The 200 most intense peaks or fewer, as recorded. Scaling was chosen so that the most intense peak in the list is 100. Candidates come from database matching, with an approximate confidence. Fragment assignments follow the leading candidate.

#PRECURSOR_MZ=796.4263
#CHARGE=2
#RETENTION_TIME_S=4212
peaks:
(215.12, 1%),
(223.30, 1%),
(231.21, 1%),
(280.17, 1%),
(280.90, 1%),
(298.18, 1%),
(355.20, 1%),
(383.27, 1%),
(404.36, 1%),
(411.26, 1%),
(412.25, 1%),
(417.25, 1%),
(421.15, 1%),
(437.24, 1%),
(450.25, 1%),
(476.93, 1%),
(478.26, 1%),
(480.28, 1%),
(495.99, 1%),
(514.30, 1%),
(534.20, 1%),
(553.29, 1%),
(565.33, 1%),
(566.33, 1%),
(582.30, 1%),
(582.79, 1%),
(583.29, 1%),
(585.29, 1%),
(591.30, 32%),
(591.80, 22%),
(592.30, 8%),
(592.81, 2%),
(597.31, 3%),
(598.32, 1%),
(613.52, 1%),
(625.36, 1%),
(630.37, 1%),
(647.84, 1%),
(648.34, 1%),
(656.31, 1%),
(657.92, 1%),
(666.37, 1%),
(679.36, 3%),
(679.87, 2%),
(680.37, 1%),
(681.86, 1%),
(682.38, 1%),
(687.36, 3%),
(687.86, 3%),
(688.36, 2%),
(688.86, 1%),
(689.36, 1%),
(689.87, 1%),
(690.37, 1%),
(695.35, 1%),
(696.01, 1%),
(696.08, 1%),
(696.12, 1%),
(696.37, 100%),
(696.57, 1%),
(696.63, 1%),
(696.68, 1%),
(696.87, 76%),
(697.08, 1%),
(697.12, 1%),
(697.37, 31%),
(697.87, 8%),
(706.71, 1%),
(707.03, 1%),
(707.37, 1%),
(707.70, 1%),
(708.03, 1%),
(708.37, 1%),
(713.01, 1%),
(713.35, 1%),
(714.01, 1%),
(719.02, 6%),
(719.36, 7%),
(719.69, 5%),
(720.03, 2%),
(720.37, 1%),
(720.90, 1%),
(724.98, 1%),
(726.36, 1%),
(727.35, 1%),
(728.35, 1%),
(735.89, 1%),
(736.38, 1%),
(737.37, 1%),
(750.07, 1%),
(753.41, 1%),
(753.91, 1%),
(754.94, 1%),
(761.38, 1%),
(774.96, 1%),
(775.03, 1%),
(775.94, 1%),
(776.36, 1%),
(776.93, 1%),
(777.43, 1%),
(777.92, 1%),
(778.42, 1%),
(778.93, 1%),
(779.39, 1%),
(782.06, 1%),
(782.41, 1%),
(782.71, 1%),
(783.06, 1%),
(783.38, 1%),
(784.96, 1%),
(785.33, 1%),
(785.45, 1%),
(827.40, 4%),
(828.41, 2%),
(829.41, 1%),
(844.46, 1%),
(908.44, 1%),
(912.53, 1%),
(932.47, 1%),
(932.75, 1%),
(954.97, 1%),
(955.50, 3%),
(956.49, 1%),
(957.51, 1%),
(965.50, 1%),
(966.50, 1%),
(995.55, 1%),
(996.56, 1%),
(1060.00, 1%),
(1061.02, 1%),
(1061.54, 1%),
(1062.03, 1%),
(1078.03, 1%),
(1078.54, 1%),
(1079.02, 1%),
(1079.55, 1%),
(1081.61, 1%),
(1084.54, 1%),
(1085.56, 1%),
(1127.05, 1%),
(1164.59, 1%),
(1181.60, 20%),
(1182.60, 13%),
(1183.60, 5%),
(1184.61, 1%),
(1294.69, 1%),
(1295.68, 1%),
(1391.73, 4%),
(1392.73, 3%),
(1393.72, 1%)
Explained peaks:
280.17: b3-H2O
298.18: b3
355.20: PEK internal
383.27: a4
411.26: b4
437.24: PLPE internal
450.25: y3
478.26: y7²⁺
565.33: PLPEK internal
582.30: y9-H2O²⁺
585.29: PEKTE internal
591.30: y9²⁺
591.80: y9²⁺ M+1
592.30: y9²⁺ M+2
592.81: y9²⁺ M+3
597.31: y4
598.32: y4 M+1
647.84: y10²⁺
687.36: y11-H2O²⁺
687.86: y11-NH3²⁺
688.36: y11-NH3²⁺ M+1
688.86: y11-NH3²⁺ M+2
696.37: y11²⁺
726.36: y5
827.40: y6
828.41: y6 M+1
829.41: y6 M+2
955.50: y7
995.55: b9
996.56: b9 M+1
1084.54: y8
1181.60: y9
1182.60: y9 M+1
1183.60: y9 M+2
1184.61: y9 M+3
1294.69: y10
1391.73: y11
1392.73: y11 M+1
What it could be:
1) SIPLPEKTEFFQR: 99%
Molecular formula: C74H114N18O21; Precursor error: -1.6 ppm; Bond coverage: 9 of 12; Precursor neutral mass: 1590.838 Da; Order taken from the database: S1-I2, F11-R13

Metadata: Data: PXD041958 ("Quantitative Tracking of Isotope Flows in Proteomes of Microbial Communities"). Sample details: organism: acid mine drainage microbial community; material: biofilm; time: time point 0; setting: laboratory bioreactor, 40 °C, aerobic. The digest was prepared with trypsin. Instrument: LTQ Orbitrap Velos (fragmentation by CID).